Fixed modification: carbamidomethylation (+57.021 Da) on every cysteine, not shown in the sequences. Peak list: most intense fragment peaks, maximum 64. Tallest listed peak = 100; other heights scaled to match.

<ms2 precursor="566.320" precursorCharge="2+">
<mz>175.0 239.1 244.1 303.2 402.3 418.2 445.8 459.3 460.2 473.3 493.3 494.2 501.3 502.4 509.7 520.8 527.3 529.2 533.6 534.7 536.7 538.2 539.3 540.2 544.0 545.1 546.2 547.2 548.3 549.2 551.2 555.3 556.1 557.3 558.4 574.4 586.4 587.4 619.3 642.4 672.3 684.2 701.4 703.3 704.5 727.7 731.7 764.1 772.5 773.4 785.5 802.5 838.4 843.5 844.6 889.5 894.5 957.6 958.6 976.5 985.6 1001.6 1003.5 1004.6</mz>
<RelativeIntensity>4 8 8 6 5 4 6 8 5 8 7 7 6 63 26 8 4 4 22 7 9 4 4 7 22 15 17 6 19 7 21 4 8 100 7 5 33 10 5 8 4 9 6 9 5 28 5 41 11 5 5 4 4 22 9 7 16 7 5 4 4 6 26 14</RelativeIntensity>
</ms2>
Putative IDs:
1. KCAADLGLKR	99%
Molecular formula: C47H86N16O14S | Calculated mass: 1130.6230 Da | Protein: Adenosine 5'-monophosphoramidase HINT1 (Hint1, P70349) | Taxon: Mus musculus | Observed mass: 1130.625 Da
Annotation: 557.3 [parent-18^2+], 502.4 [y9^2+], 586.4 [y5], 1003.5 [y9], 843.5 [y8], 546.2 [b5], 1004.6 [y9 M+1], 772.5 [y7], 587.4 [y5 M+1], 844.6 [y8 M+1], 473.3 [y4], 957.6 [b9], 701.4 [y6], 547.2 [b5 M+1], 303.2 [y2], 773.4 [y7 M+1], 958.6 [b9 M+1], 529.2 [b5-17], 175.0 [y1]

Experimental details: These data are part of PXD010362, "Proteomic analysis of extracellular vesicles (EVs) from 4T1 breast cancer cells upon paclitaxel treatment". The analysed material came from Mus musculus. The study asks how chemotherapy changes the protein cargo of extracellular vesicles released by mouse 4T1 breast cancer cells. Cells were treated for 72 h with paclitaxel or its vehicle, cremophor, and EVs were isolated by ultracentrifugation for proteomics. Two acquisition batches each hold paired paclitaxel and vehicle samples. Instrument | LTQ Orbitrap Elite. The fragment scans are low resolution (about ±0.5 m/z).